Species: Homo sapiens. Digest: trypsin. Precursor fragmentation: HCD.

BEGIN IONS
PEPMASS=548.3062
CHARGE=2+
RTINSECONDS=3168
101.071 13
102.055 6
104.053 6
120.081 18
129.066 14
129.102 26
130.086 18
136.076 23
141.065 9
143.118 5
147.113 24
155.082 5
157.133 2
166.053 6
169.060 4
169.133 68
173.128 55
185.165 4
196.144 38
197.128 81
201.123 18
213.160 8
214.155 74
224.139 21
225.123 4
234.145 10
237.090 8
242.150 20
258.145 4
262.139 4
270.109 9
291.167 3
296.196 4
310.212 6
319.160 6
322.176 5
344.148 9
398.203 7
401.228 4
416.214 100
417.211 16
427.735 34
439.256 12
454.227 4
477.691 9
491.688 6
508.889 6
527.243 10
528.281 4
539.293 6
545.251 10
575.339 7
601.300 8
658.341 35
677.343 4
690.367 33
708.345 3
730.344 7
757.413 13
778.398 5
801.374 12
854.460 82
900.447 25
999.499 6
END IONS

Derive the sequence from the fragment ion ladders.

A precursor at m/z 548.3062 with charge 2+ means a neutral mass of 1094.598 Da.

y ladder from the C-terminus, baseline water + proton = 19.018:
y1 147.113: +128.095 = K
y2 262.139: +115.026 = D
y3 319.160: +57.021 = G
y4 416.214: +97.054 = P
y5 545.251: +129.037 = E
y6 658.341: +113.090 = L/I
y7 757.413: +99.072 = V
y8 854.460: +97.047 = P
Step from the last y ion to MH+: 241.15 = a gap (could be L/I + Q, in either order)

Reading, N- to C-terminus: (241.15 Da)PVLEPGDK (unresolved stretches are given as masses). Mass does not tell L from I, so L stands for either.

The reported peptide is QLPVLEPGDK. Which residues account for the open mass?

QL accounts for the 241.15 gap (calc. 241.143).
Total: 1094.597 Da calculated, 1094.598 Da from the precursor.

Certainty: secure, 99%
Assignments:
147.113 → y1
262.139 → y2
319.160 → y3
416.214 → y4
545.251 → y5
658.341 → y6
757.413 → y7
854.460 → y8
427.735 → y8^2+
242.150 → b2
129.102 → y1-18
130.086 → y1-17
398.203 → y4-18
527.243 → y5-18
224.139 → b2-18
225.123 → b2-17
322.176 → b3-17
101.071 → a1
214.155 → a2
155.082 → internal PG
169.133 → internal PV-28
185.165 → internal VL-28
197.128 → internal PV
213.160 → internal VL
270.109 → internal PGD
310.212 → internal LPV
439.256 → internal PVLE
102.055 → immonium E